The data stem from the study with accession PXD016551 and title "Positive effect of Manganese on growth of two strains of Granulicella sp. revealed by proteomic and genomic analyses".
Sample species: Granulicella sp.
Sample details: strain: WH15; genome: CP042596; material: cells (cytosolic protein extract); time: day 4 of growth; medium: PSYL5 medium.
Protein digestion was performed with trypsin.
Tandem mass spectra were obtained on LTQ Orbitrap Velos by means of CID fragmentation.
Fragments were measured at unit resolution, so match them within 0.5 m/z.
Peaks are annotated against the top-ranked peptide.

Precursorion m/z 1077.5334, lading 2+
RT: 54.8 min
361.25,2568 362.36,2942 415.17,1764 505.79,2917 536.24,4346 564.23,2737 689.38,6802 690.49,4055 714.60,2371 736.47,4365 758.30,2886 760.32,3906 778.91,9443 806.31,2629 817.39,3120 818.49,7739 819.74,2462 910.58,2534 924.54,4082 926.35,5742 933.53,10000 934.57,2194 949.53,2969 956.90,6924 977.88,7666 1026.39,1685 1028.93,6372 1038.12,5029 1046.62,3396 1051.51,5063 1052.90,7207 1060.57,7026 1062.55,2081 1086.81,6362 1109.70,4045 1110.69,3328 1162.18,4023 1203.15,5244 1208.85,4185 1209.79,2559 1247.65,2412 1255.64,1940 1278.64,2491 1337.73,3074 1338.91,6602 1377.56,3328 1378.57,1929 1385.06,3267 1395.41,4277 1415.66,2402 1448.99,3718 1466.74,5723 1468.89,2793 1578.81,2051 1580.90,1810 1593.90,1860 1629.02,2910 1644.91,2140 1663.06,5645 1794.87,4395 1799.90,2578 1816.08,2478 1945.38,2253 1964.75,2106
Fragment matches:
361.25 y3
689.38 y6
760.32 y7
817.39 y8
1208.85 y11
977.88 y17++
415.17 b4
818.49 b7
1109.70 b9
1337.73 b11
1578.81 b14
1110.69 b9 13C
1209.79 y11 13C
Top candidate: TVLTM[Oxidation]QQQYLDGAITNGER
Probability: 99%
PTMs: oxidation on M5 | Share of listed intensity explained: 21% | Bonds covered: 10 of 18 | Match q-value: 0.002 | Observed mass: 2153.052 Da | Residues whose order the peaks leave open: T1-V2, L3-T4, M5-Q7, L10-D11, T15-N16, G17-R19